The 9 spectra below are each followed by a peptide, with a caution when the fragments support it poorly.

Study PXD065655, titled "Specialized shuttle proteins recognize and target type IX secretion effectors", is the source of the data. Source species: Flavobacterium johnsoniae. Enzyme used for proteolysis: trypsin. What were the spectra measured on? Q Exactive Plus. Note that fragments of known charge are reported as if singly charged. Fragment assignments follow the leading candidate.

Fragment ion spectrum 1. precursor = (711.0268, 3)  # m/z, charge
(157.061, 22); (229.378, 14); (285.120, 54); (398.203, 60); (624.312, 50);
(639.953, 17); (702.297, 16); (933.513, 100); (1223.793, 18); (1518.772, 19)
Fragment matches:
624.31,y5
933.51,y8
157.06,b2
285.12,b3
398.20,b4
Possible sequences: {"[+27.9949]-GAQLVADGLETDPIVFTSNR": 0.40}
Measured neutral mass: 2130.059 Da

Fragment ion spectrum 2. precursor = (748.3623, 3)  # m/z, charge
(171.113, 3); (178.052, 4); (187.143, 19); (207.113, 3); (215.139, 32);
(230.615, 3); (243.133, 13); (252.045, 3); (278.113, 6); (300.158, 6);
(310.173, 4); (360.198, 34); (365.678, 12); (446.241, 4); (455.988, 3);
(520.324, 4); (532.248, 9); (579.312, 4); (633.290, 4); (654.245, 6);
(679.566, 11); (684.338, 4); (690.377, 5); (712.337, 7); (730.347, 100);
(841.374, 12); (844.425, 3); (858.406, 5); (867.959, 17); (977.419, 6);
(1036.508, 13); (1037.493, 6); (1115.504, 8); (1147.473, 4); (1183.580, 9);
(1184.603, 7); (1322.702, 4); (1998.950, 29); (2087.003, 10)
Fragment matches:
360.20,y4
532.25,y6
633.29,y7
730.35,y8
365.68,y8^2
858.41,y9
171.11,b2
520.32,b5
1036.51,b10
1183.58,b11
712.34,y8-H2O
841.37,y9-NH3
684.34,b13-H2O^2
Possible sequences: {"GLIVHQGTDDFTTQPTGN[+0.9840]AGGR": 0.90}
Monoisotopic mass: 2242.0614 Da
Error: +1.6 ppm
Matched intensity: 50%
Backbone bonds with an ion: 9 of 21
Measured neutral mass: 2242.065 Da

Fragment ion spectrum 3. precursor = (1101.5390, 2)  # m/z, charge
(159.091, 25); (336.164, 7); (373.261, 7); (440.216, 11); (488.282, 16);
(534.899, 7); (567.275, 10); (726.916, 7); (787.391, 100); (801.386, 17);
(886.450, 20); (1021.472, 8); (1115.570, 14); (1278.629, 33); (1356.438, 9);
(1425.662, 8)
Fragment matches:
373.26,y3
488.28,y4
787.39,y7
886.45,y8
1115.57,y10
1278.63,y11
440.22,NPID internal
Possible sequences: {"DAANPIDNLYQTVPSN[+0.9840]DVVR": 0.90}
Monoisotopic mass: 2201.0600 Da
Error: +1.5 ppm
Matched intensity: 67%
Backbone bonds with an ion: 6 of 19
Source protein: Amino acid/amide ABC transporter substrate-binding protein, HAAT family (SAMN05444388_105126, A0A1M5NUA1)
Measured neutral mass: 2201.063 Da

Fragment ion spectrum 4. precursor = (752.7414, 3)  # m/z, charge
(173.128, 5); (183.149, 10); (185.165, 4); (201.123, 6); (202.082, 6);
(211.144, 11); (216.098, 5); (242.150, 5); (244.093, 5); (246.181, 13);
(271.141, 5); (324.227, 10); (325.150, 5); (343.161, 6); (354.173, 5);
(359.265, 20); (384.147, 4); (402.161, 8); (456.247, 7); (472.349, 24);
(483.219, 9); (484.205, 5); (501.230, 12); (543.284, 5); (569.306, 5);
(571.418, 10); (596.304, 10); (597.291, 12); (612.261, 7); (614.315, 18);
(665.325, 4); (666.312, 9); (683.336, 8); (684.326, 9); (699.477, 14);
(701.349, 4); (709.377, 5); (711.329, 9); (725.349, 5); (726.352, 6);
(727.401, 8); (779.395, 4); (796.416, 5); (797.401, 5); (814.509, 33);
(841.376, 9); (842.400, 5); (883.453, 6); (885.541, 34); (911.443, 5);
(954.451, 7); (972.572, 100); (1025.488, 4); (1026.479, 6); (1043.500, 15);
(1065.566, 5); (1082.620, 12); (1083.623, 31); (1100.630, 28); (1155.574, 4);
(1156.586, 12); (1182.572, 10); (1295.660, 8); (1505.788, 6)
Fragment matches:
246.18,y2
359.27,y3
472.35,y4
571.42,y5
699.48,y6
814.51,y7
885.54,y8
972.57,y9
1100.63,y10
271.14,b3
501.23,b5
614.32,b6
701.35,b7
1043.50,b10
1156.59,b11
1082.62,y10-H2O
483.22,b5-H2O
484.21,b5-NH3
596.30,b6-H2O
597.29,b6-NH3
683.34,b7-H2O
684.33,b7-NH3
796.42,b8-H2O
797.40,b8-NH3
911.44,b9-H2O
1025.49,b10-H2O
1026.48,b10-NH3
173.13,LS-CO internal
201.12,LS internal
216.10,NT internal
242.15,LQ internal
244.09,DQ internal
325.15,IS[+27.9949]N-H2O internal
343.16,IS[+27.9949]N internal
402.16,GNTE internal
456.25,IS[+27.9949]NL internal
Possible sequences: {"VGNTELSIS[+27.9949]NLQSADQVLLVK": 0.85}
Monoisotopic mass: 2255.2009 Da
Error: +0.7 ppm
Matched intensity: 70%
Backbone bonds with an ion: 14 of 20
Source protein: T9SS sorting signal type C domain-containing protein (SAMN05444388_1341, A0A1M5WDX0)
Measured neutral mass: 2255.202 Da

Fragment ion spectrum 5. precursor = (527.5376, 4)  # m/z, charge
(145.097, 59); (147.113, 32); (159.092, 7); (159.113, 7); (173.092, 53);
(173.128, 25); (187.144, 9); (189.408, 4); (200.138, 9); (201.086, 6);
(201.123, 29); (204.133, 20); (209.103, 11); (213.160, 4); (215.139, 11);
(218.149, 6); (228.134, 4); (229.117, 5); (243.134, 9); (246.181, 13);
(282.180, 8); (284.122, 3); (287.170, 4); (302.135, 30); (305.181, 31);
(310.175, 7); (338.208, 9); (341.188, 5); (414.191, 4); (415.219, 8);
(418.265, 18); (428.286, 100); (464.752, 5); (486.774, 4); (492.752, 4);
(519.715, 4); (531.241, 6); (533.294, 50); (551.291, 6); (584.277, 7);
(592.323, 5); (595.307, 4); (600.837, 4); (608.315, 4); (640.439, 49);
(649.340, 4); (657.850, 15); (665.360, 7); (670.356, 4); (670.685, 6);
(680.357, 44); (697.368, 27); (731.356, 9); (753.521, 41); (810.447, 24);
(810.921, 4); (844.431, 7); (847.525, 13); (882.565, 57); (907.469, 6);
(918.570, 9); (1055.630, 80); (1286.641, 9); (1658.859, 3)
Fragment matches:
147.11,y1
204.13,y2
305.18,y3
418.27,y4
533.29,y5
680.36,y6
810.92,y14^2
201.12,b2
731.36,b7
844.43,b8
486.77,b9^2
551.29,b10^2
600.84,b11^2
657.85,b12^2
287.17,y3-H2O
341.19,b4-H2O
592.32,b11-NH3^2
649.34,b12-NH3^2
173.13,a2
Possible sequences: {"VTSAKEN[+0.9840]IKEVNIFDITGK": 0.95}
Monoisotopic mass: 2106.1209 Da
Error: +0.2 ppm
Matched intensity: 30%
Backbone bonds with an ion: 14 of 18
Measured neutral mass: 2106.121 Da

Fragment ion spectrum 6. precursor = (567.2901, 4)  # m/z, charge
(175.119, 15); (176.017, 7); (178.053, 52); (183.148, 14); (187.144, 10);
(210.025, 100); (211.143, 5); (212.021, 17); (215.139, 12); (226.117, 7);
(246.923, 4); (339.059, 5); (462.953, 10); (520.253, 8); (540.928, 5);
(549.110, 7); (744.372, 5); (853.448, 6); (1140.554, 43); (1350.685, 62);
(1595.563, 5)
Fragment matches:
175.12,y1
853.45,y6
520.25,y8^2
1140.55,y9
1350.69,y11
Possible sequences: {"ATVAQIATC[+57.0215]PITGEAHLYH[+57.0215]R": 0.15, "ATVAQIATC[+57.0215]PITGEAH[+57.0215]LYHR": 0.15, "ATVAQIATC[+57.0215]PITGE[+57.0215]AHLYHR": 0.05}
Same sequence; the site is what is uncertain.
Measured neutral mass: 2265.131 Da

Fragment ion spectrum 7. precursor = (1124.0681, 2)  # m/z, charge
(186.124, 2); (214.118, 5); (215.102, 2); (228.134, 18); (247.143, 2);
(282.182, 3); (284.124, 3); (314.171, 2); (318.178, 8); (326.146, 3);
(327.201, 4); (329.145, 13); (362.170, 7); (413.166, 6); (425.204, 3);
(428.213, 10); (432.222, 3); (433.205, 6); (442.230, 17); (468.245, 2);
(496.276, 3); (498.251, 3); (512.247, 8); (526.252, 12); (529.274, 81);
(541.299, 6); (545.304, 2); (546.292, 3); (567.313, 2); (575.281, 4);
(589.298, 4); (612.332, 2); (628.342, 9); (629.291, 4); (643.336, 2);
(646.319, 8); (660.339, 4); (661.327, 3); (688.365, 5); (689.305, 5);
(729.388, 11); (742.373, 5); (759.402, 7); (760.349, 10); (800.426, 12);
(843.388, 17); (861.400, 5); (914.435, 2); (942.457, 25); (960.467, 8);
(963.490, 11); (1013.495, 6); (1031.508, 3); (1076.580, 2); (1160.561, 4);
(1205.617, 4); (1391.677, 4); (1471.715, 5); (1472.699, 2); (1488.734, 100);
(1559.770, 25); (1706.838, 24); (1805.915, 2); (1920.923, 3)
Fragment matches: none
Possible sequences: unknown
Measured neutral mass: 2246.122 Da

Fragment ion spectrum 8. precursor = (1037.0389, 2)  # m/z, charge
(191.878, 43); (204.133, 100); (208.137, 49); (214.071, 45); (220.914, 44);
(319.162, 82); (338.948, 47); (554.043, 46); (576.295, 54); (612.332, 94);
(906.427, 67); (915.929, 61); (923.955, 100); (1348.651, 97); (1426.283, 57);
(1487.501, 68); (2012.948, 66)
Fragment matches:
204.13,y2
319.16,y3
906.43,y8
1348.65,y12
923.96,y16^2
612.33,b5
Possible sequences: {"IIQQEISLIEKENSEN[+0.9840]GK": 0.90}
Monoisotopic mass: 2072.0637 Da
Error: -0.2 ppm
Matched intensity: 48%
Backbone bonds with an ion: 6 of 17
Source protein: Dipeptidyl-peptidase (SAMN05444388_103407, A0A1M5LBB3)
Measured neutral mass: 2072.063 Da

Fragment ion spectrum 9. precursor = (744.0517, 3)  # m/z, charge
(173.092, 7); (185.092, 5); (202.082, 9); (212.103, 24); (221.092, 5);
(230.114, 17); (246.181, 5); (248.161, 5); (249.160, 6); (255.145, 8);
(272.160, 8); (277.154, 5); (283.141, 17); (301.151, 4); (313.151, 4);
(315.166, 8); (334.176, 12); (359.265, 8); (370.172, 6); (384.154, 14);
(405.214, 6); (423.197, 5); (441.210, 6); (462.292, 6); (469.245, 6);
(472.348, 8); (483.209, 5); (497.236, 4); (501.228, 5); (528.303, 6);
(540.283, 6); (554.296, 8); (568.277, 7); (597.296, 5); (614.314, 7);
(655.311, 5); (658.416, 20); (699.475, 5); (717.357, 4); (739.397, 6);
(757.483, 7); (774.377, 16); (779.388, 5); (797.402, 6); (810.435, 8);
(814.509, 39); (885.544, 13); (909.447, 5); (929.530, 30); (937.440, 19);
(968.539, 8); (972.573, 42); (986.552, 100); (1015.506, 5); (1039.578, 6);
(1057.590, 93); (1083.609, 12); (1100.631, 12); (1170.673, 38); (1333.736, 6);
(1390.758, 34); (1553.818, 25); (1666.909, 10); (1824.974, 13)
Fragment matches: none
Possible sequences: no confident match
Measured neutral mass: 2229.133 Da